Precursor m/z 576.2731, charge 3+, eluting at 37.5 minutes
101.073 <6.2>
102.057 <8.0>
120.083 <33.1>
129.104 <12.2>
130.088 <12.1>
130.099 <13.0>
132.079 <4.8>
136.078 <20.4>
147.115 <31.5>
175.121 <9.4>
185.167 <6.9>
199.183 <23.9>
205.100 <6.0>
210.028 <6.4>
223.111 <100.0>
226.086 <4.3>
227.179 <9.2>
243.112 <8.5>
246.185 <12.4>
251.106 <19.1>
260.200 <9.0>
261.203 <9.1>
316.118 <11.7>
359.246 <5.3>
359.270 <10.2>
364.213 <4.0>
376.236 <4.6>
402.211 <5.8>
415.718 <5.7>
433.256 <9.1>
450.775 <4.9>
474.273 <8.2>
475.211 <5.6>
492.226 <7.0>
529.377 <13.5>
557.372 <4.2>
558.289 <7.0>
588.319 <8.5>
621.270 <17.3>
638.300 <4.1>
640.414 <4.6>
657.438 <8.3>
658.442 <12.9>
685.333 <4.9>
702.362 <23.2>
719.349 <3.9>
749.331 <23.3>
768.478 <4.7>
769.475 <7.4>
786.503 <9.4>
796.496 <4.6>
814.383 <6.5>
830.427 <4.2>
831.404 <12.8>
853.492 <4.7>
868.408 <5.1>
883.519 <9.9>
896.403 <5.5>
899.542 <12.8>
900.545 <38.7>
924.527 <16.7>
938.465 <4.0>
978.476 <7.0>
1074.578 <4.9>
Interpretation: GRDYEQFENNDALR [near certain, 99%]
Modified residues: none; Formula: C72H107N23O27; Source protein: Deoxyadenosine kinase / Deoxyguanosine kinase (C122C_0436, A0A9Q3T044); Residues the ladder does not order: G1-Y4, A12-L13
Peak assignments:
101.073 <6.2> <immonium Q>
102.057 <8.0> <immonium E>
120.083 <33.1> <immonium F>
129.104 <12.2> <n/a>
130.088 <12.1> <n/a>
130.099 <13.0> <n/a>
132.079 <4.8> <n/a>
136.078 <20.4> <immonium Y>
147.115 <31.5> <n/a>
175.121 <9.4> <y1>
185.167 <6.9> <n/a>
199.183 <23.9> <n/a>
205.100 <6.0> <n/a>
210.028 <6.4> <n/a>
223.111 <100.0> <n/a>
226.086 <4.3> <n/a>
227.179 <9.2> <n/a>
243.112 <8.5> <n/a>
246.185 <12.4> <n/a>
251.106 <19.1> <n/a>
260.200 <9.0> <n/a>
261.203 <9.1> <n/a>
316.118 <11.7> <n/a>
359.246 <5.3> <y3>
359.270 <10.2> <n/a>
364.213 <4.0> <n/a>
376.236 <4.6> <n/a>
402.211 <5.8> <n/a>
415.718 <5.7> <n/a>
433.256 <9.1> <n/a>
450.775 <4.9> <n/a>
474.273 <8.2> <y4>
475.211 <5.6> <n/a>
492.226 <7.0> <b4>
529.377 <13.5> <n/a>
557.372 <4.2> <n/a>
558.289 <7.0> <n/a>
588.319 <8.5> <y5>
621.270 <17.3> <b5>
638.300 <4.1> <n/a>
640.414 <4.6> <n/a>
657.438 <8.3> <n/a>
658.442 <12.9> <n/a>
685.333 <4.9> <y6-NH3>
702.362 <23.2> <y6>
719.349 <3.9> <n/a>
749.331 <23.3> <b6>
768.478 <4.7> <n/a>
769.475 <7.4> <n/a>
786.503 <9.4> <n/a>
796.496 <4.6> <n/a>
814.383 <6.5> <y7-NH3>
830.427 <4.2> <n/a>
831.404 <12.8> <y7>
853.492 <4.7> <n/a>
868.408 <5.1> <a7>
883.519 <9.9> <n/a>
896.403 <5.5> <b7>
899.542 <12.8> <n/a>
900.545 <38.7> <n/a>
924.527 <16.7> <n/a>
938.465 <4.0> <n/a>
978.476 <7.0> <y8>
1074.578 <4.9> <n/a>
Probably co-isolated: SYNQQGILVK (2+), giving y1 147.115, y2 246.185, b2 251.106, y3 359.270, y5 529.377, y6 657.438, y8 899.542

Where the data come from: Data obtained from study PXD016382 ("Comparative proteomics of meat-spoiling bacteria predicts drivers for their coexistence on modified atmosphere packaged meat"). Conditions of this sample: material: bacterial cells; medium: meat simulation medium; time: exponential growth phase. The peptides result from digestion with trypsin. Acquisition: HCD on Q Exactive HF-X.